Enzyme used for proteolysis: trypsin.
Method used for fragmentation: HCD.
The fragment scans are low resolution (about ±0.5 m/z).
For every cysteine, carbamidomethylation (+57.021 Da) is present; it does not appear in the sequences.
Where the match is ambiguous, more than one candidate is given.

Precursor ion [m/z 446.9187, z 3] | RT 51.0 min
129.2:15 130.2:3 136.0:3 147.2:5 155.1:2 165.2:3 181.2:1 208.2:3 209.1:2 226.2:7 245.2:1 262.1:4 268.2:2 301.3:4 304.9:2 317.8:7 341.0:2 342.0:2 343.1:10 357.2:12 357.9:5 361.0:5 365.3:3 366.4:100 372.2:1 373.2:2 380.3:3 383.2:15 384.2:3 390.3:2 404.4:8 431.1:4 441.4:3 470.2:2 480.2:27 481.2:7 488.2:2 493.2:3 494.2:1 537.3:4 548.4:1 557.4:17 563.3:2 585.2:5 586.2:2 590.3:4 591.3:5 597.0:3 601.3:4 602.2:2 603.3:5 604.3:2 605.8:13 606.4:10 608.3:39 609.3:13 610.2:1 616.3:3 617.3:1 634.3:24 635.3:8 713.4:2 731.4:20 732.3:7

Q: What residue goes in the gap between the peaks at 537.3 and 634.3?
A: The residue mass of proline (P) is 97.1, which matches the gap of 97.0.

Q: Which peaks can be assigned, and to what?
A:
  147.2 y1 +K
  262.1 y2 +D
  390.3 y3 +K
  537.3 y4 +F
  634.3 y5 +P
  731.4 y6 +P
  366.4 y6 2+
  480.2 y8 2+ +LD
  557.4 y10 2+ +PG
  605.8 y11 2+ +P
  226.2 b2 +KP
  380.3 b4 +PG
  493.2 b5 +L
  608.3 b6 +D
  616.3 y5-H2O
  357.2 y6-H2O 2+
  208.2 b2-H2O
  590.3 b6-H2O
  494.2 b5 13C
  609.3 b6 13C
  617.3 y5-H2O 13C
  635.3 y5 13C
  732.3 y6 13C

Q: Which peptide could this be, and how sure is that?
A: KPPGLDPPFKDK
Estimated confidence: 99%

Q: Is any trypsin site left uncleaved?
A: 1 (after K10).